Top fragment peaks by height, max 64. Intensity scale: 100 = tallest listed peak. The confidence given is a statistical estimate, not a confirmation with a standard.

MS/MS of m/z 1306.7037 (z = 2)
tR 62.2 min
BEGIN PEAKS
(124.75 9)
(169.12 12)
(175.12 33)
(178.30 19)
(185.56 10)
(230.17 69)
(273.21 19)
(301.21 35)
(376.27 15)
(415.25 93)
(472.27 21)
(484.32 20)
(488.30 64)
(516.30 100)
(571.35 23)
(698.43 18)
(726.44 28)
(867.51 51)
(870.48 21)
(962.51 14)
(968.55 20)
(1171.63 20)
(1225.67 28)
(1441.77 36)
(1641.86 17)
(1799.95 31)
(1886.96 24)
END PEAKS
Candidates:
#1 (+229.16)-ANTPLSGTTVSESAVTPAQSPVLR (0.99)
Formula: C109[13C]4H191N30[15N]O39
Monoisotopic mass: 2611.4020 Da
Matched intensity: 86%
Cleavages seen: 14 of 23
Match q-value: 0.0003
Precursor neutral mass: 2611.393 Da
Cleavage: one end was not made by the enzyme
Peak labels:
| m/z | ion |
|---|---|
| 175.12 | y1 |
| 484.32 | y4 |
| 571.35 | y5 |
| 867.51 | y8 |
| 968.55 | y9 |
| 1225.67 | y12 |
| 1441.77 | y14 |
| 1641.86 | y16 |
| 1799.95 | y18 |
| 1886.96 | y19 |
| 301.21 | b1 |
| 415.25 | b2 |
| 516.30 | b3 |
| 726.44 | b5 |
| 870.48 | b7 |
| 1171.63 | b10 |
| 273.21 | a1 |
| 488.30 | a3 |
| 230.17 | whole tag |

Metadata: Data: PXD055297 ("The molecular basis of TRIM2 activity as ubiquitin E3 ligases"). The study's record names Homo sapiens and Mus musculus. Sample conditions: method: TMT isobaric labelling, high pH reversed-phase fractionation, nanoLC-MS/MS DDA; fraction: fraction 10. Proteins were digested with trypsin. Fragmentation method: HCD.